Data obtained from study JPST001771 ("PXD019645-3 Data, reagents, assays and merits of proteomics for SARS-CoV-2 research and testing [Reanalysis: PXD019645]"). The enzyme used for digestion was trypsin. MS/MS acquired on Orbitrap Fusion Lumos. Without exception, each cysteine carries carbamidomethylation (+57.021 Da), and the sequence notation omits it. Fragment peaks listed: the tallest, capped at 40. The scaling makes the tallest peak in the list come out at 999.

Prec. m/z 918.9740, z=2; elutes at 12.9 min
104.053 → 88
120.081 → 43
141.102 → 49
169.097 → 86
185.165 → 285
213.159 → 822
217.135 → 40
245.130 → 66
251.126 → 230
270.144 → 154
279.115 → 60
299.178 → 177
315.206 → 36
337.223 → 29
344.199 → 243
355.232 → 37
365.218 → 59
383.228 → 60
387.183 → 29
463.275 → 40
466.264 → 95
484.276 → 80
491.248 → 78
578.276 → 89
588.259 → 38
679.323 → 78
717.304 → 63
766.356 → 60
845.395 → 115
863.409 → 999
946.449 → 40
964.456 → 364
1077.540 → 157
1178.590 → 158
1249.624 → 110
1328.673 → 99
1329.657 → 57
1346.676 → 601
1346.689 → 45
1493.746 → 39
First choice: VLMFPATLTPSTSSQEK
Confidence: firm
Chemical formula: C81H133N19O27S | Calculated monoisotopic mass: 1835.9339 Da | Error: -0.2 ppm | Bonds covered: 12 of 16 | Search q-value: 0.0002 | Measured neutral mass: 1835.933 Da | Order taken from the database: V1-L2, S14-K17
Interpreted peaks:
104.053 → 88 <immonium M>
120.081 → 43 <immonium F>
141.102 → 49 <PA-CO internal>
169.097 → 86 <PA internal>
185.165 → 285 <a(2)>
213.159 → 822 <b(2)>
217.135 → 40 <LM-CO internal>
245.130 → 66 <LM internal>
251.126 → 230 <none>
270.144 → 154 <PAT internal>
279.115 → 60 <MF internal>
299.178 → 177 <none>
315.206 → 36 <none>
337.223 → 29 <none>
344.199 → 243 <b(3)>
355.232 → 37 <none>
365.218 → 59 <none>
383.228 → 60 <PATL internal>
387.183 → 29 <y(3)-NH3>
463.275 → 40 <none>
466.264 → 95 <none>
484.276 → 80 <PATLT internal>
491.248 → 78 <y(4)>
578.276 → 89 <y(5)>
588.259 → 38 <PSTSSQ internal>
679.323 → 78 <y(6)>
717.304 → 63 <none>
766.356 → 60 <y(7)>
845.395 → 115 <y(8)-H2O>
863.409 → 999 <y(8)>
946.449 → 40 <y(9)-H2O>
964.456 → 364 <y(9)>
1077.540 → 157 <y(10)>
1178.590 → 158 <y(11)>
1249.624 → 110 <y(12)>
1328.673 → 99 <none>
1329.657 → 57 <y(13)-NH3>
1346.676 → 601 <y(13)>
1346.689 → 45 <b(13)>
1493.746 → 39 <y(14)>